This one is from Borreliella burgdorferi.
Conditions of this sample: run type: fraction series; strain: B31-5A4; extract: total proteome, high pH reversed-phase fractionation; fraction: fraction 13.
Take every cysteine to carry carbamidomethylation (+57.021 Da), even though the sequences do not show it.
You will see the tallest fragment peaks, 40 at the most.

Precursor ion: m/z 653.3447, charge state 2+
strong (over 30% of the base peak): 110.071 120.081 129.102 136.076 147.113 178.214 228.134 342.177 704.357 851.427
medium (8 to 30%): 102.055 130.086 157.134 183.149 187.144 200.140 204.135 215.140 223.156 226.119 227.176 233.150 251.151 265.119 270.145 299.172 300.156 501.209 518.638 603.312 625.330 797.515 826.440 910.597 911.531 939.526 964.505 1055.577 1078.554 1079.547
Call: unidentified